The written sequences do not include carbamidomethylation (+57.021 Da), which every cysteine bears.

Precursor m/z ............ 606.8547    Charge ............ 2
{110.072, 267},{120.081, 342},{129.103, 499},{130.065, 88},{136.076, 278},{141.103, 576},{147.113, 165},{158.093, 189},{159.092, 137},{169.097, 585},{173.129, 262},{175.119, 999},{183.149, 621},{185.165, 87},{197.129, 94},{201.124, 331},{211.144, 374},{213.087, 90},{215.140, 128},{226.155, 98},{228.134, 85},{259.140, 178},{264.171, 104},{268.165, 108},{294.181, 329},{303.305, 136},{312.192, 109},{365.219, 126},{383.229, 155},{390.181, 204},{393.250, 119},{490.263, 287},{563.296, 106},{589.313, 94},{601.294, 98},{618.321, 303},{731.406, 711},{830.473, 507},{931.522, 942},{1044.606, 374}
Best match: APLTVLQSIDR (very high)
Mods: none
Elemental formula: C53H93N15O17
Precursor error: +6.1 ppm
Matched intensity: 73%
Source protein: Microtubule-actin cross-linking factor 1, isoforms 1/2/3/4 (Macf1, Q9QXZ0)
Precursor neutral mass: 1211.695 Da
Interpreted peaks: 175.12 = y(1), 490.26 = y(4), 618.32 = y(5), 731.41 = y(6), 830.47 = y(7), 931.52 = y(8), 1044.61 = y(9), 169.10 = b(2), 383.23 = b(4), 158.09 = y(1)-NH3, 601.29 = y(5)-NH3, 264.17 = b(3)-H2O, 365.22 = b(4)-H2O, 141.10 = a(2), 173.13 = internal TV-CO, 183.15 = internal PL-CO, 197.13 = internal LT-H2O, 201.12 = internal TV, 211.14 = internal PL, 215.14 = internal LT, 294.18 = internal PLT-H2O, 312.19 = internal PLT

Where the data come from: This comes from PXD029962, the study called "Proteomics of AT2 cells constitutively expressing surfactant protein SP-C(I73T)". Origin (species): Mus musculus. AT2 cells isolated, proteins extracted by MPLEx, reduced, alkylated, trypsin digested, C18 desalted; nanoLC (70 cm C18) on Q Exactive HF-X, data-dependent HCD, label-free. Sample conditions: strain: C57BL/6J; material: isolated lung alveolar type 2 cells; genotype: Sftpc I73T knock-in with Emc3 deletion in AT2 cells (I73T/CreERT;Emc3 flox/flox). Enzyme used for proteolysis: trypsin. Fragmentation technique: HCD.